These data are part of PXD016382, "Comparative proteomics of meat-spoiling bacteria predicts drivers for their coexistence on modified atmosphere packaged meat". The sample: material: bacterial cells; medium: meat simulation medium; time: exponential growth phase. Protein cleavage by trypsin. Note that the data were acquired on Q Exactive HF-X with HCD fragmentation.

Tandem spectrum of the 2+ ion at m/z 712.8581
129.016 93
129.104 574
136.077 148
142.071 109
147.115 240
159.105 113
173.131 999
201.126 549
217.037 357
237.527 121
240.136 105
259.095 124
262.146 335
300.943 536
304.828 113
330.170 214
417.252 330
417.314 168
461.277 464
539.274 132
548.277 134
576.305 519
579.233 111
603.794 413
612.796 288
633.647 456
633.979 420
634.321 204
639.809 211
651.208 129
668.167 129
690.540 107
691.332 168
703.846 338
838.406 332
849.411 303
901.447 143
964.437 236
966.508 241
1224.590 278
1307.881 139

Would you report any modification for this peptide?
Yes, this peptide carries deamidation on N8.

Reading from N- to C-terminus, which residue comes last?
Lysine, i.e. K.

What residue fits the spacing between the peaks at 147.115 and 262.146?
A residue mass of 115.027, that of aspartate (D), matches the observed gap of 115.031.

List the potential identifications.
TVEEKFDN[+0.9840]AKDK
Estimated probability: 99%

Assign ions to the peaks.
129.104 = y1-H2O | 147.115 = y1 | 173.131 = a2 | 201.126 = b2 | 259.095 = internal-EE | 262.146 = y2 | 330.170 = b3 | 461.277 = y4 | 539.274 = y9-H2O(2+) | 548.277 = y9(2+) | 576.305 = y5 | 603.794 = y10-H2O(2+) | 612.796 = y10(2+) | 639.809 = b11(2+) | 691.332 = y6 | 703.846 = precursor-H2O(2+) | 838.406 = y7 | 849.411 = b7 | 964.437 = b8 | 966.508 = y8 | 1224.590 = y10

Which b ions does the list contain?
b2, b3, b7, b8 and b11.

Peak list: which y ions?
y1, y2, y4, y5, y6, y7, y8, y9 and y10.

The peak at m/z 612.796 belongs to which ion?
The ion observed at m/z 612.796 is y10(2+). It represents the last 10 residues (EEKFDNAKDK), charge 2+.

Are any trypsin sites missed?
Yes; the enzyme missed 2, after K5 and K10.